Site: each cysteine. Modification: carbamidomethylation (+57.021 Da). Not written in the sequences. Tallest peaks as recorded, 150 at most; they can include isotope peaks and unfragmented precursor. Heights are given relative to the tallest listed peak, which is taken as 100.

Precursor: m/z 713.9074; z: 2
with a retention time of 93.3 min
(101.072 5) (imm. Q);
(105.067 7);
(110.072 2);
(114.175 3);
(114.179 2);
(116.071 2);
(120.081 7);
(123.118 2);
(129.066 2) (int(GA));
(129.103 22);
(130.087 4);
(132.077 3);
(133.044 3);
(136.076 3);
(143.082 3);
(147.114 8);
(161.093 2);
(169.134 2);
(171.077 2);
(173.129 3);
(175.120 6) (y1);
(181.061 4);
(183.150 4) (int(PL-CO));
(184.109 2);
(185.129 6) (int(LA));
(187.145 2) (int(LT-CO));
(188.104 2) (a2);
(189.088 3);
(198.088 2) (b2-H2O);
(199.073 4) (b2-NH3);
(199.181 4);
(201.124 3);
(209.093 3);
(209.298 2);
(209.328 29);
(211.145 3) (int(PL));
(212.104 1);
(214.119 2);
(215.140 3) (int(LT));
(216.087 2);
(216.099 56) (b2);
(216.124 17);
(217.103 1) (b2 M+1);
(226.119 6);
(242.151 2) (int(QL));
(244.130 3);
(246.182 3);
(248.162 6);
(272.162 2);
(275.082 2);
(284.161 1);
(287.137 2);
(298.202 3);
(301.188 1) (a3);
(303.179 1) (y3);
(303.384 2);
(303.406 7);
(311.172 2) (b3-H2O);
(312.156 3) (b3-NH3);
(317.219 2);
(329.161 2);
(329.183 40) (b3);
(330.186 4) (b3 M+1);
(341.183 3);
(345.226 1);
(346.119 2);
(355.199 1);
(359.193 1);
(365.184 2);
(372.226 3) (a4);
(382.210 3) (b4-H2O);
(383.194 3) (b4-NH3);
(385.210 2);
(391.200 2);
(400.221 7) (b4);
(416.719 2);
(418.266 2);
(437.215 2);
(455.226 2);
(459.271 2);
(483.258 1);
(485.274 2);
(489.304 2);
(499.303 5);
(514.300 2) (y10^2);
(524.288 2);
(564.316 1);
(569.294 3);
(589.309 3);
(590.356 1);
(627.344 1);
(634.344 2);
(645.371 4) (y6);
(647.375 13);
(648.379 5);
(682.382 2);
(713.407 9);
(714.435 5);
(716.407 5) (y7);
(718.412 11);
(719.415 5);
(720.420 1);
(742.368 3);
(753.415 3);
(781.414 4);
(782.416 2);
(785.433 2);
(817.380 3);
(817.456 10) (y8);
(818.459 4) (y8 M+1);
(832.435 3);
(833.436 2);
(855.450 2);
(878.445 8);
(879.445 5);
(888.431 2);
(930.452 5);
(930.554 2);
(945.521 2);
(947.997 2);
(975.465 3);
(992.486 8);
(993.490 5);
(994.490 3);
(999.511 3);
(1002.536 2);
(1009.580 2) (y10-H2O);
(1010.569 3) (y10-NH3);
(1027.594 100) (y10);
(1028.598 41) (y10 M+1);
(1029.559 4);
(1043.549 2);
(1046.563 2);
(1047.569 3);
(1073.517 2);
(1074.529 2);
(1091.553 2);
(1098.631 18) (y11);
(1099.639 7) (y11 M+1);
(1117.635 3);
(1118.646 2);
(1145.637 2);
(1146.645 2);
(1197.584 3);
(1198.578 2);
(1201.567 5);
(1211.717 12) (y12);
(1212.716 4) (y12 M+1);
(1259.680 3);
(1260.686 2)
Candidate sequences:
- SQLAPLTATQLGAR (0.99)
Mods: none | Molecular formula: C61H107N19O20 | Calculated monoisotopic mass: 1425.7940 Da | Intensity explained: 48% | Protein match: Acetyl-CoA acetyltransferase 1, isoform A (Acat1, Q9W3N9) | Protein's organism: Drosophila melanogaster | Neutral mass: 1425.800 Da | Specificity: one end was not made by the enzyme | Stretches of unproven order: S1-Q2, P5-L6, T9-L11, G12-A13

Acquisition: organism=Drosophila melanogaster. Proteins were digested with trypsin. Fragmentation used: HCD.